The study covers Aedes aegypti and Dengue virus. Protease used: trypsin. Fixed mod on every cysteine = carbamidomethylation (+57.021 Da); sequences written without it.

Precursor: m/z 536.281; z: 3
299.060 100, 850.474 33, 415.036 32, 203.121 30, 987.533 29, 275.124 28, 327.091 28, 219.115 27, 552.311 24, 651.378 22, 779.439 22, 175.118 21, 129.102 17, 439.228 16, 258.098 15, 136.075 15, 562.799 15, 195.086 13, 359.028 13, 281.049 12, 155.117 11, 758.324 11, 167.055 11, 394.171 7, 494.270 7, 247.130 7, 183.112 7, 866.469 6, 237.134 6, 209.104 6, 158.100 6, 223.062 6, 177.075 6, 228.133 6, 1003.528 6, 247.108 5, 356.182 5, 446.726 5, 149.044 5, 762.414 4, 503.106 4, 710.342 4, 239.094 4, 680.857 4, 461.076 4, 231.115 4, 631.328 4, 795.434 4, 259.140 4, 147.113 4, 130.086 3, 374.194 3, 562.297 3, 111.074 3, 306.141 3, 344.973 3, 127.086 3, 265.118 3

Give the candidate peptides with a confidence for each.
M[+15.9949]VVHHHAQVIYTR, confident

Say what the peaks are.
  136.075 Imm-Y
  175.118 y1
  183.112 b2-64
  219.115 a2
  247.108 b2
  259.140 y2-17
  374.194 VHH internal
  439.228 y3
  494.270 y8^2+
  552.311 y4
  562.799 y9^2+
  631.328 y10^2+
  651.378 y5
  680.857 y11^2+
  762.414 y6-17
  779.439 y6
  850.474 y7
  987.533 y8

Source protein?
Small ribosomal subunit protein eS25 (AaeL_AAEL000068, Q0C781, Aedes aegypti), residues 180 to 192 (not unique: other genes encoding it, 2).